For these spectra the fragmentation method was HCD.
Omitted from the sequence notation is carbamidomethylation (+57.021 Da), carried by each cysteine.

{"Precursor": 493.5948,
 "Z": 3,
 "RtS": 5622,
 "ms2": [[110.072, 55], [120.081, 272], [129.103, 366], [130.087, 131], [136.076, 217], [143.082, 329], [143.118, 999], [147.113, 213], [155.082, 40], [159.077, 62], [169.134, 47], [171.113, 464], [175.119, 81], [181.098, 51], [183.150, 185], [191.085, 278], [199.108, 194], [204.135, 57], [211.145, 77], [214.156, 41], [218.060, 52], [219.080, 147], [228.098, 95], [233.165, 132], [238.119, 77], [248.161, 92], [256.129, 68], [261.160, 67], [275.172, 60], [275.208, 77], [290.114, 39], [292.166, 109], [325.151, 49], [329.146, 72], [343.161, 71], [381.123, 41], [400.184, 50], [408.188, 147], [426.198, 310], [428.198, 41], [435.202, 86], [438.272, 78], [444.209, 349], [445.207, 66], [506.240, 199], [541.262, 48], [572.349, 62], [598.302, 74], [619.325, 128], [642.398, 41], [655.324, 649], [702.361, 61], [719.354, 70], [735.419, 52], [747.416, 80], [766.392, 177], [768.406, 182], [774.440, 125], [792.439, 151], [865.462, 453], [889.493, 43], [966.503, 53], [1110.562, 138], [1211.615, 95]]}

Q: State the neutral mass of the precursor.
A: The calculation (m/z − 1.00728) × 3 returns 1477.763 Da.

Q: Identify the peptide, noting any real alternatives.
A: GLPTGSTPLGCYKK
ID confidence: 99%
Lower-ranked matches: -

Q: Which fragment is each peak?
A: 143.12 a2, 655.32 y5, 171.11 b2, 865.46 y7, 129.10 y1-H2O, 444.21 internal PTGST, 136.08 Imm-Y, 147.11 y1, 199.11 internal PT, 183.15 internal LP-CO, 768.41 y6, 1110.56 y10, 130.09 y1-NH3, 292.17 internal YK, 1211.62 y11, 438.27 y3, 211.15 internal LP, 275.21 y2, 238.12 internal PTG-H2O, 598.30 y4, 343.16 internal PTGS, 719.35 internal PLGCYK, 256.13 internal PTG, 159.08 internal TG, 966.50 y8, 218.06 internal GC, 181.10 internal PT-H2O, 541.26 internal PTGSTP, 428.20 internal PLGC, 381.12 internal GCY

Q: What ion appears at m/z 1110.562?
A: The peak at m/z 1110.562 is assigned to y10, which represents the last 10 residues (GSTPLGCYKK), charge 1+.